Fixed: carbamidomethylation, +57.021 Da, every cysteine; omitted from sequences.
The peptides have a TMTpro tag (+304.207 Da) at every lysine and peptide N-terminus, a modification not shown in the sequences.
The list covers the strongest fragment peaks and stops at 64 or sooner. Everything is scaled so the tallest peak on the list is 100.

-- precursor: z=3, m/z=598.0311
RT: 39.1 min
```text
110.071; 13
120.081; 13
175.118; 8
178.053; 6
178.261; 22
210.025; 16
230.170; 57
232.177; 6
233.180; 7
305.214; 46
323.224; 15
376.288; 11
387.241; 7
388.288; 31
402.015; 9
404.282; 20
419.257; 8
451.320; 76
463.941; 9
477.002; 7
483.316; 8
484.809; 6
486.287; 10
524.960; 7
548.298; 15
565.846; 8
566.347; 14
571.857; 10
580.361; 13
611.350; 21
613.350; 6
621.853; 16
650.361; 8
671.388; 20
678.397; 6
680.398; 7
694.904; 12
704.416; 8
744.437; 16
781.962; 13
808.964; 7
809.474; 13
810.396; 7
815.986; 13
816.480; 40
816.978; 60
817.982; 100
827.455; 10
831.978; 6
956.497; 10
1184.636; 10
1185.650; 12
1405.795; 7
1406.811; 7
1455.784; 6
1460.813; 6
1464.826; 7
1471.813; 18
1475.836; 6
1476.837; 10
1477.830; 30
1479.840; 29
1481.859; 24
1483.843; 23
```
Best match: VKENFDK (confidence 99%)
Calculated mass: 1791.0712 Da
Precursor error: +0.1 ppm
Explained intensity: 22%
Bonds covered: 5 of 6
From protein: Retinol-binding protein 4 (Rbp4, Q00724)
Position in protein: 29-35
Protein's organism: Mus musculus
Precursor neutral mass: 1791.071 Da
Matched peaks:
451.32: y1
566.35: y2
827.46: y4
956.50: y5
694.90: y6(2+)
404.28: b1
483.32: b3(2+)
671.39: b6(2+)
376.29: a1
120.08: imm(F)
305.21: whole tag

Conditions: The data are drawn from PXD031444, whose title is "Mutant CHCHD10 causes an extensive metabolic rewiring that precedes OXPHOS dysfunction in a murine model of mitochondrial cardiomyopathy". The material is from Mus musculus. Sample conditions: material: heart. The enzyme used for digestion was trypsin. Mass spectrometer Orbitrap Fusion Lumos, fragmentation HCD.